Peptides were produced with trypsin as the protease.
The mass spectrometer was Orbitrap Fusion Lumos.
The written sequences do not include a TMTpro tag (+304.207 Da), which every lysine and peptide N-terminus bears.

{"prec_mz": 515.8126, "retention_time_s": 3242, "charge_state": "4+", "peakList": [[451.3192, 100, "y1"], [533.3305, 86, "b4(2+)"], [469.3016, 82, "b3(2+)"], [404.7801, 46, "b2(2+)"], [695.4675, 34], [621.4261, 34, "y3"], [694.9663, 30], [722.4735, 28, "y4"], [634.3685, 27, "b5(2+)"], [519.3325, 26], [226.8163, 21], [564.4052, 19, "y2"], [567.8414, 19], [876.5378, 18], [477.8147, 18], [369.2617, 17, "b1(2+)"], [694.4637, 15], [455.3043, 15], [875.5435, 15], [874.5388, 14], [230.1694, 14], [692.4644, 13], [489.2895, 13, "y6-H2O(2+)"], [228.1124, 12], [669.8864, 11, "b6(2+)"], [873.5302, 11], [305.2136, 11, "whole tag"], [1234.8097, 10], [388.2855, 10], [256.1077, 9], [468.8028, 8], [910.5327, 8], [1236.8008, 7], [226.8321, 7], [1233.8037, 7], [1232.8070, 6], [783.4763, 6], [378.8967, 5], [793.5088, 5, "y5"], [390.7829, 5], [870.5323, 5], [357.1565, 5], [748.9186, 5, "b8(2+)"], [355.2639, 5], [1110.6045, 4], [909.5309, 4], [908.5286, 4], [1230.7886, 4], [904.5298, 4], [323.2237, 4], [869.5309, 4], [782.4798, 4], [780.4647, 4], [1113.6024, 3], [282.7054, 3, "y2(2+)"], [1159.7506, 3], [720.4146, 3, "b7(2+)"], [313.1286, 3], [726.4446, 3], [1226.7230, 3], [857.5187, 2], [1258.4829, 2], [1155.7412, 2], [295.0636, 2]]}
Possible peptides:
1. KAEQW[Oxidation]ATGLK - fairly high, 90%
Monoisotopic mass: 2059.2248 Da
Error: -1.7 ppm
Matched intensity: 53%
Cleavages seen: 9 of 9
Observed mass: 2059.221 Da
Stretches of unproven order: none